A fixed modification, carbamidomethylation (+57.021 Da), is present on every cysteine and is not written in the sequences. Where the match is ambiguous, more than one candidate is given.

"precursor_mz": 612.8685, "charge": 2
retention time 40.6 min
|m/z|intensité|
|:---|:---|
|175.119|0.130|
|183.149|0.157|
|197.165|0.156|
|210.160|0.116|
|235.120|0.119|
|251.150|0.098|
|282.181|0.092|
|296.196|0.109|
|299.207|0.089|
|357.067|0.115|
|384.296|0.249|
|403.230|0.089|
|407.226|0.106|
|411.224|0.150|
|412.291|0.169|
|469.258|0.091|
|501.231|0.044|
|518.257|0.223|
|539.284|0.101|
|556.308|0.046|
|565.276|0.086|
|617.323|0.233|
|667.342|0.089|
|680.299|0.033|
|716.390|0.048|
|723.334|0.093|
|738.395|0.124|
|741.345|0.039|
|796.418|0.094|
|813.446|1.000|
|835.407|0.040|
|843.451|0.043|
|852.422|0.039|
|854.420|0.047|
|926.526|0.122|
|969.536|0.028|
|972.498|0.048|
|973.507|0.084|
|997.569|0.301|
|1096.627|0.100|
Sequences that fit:
* KVALPVVDQQK - 99%
PTMs: none
Bond coverage: 8 of 10
Protein match: Coagulation factor IX-like (LOC106612366, A0A1S3SX40)
Position in protein: 386-396
Protein's organism: Salmo salar
Observed mass: 1223.722 Da
Peak labels: 210.16 is b2-H2O+, 282.18 is b3-NH3+, 296.20 is b6-NH3++, 299.21 is b3+, 384.30 is a4+, 403.23 is y3+, 407.23 is y7++, 411.22 is internal PVVD, 412.29 is b4+, 501.23 is y4-NH3+, 518.26 is y4+, 539.28 is internal PVVDQ, 617.32 is y5+, 667.34 is internal PVVDQQ, 716.39 is y6+, 796.42 is y7-NH3+, 813.45 is y7+, 926.53 is y8+, 997.57 is y9+, 1096.63 is y10+

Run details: Species of origin: Salmo salar. Plasma diluted to 40 µg protein, in-solution trypsin digestion, ZipTip C18 cleanup; nanoLC on 50 cm Acclaim PepMap C18 coupled to Q Exactive, DDA top-10 HCD, label-free MS1 quantification with MaxQuant. Experimental condition: material: blood plasma. The digestion used trypsin. Acquisition was done on Q Exactive.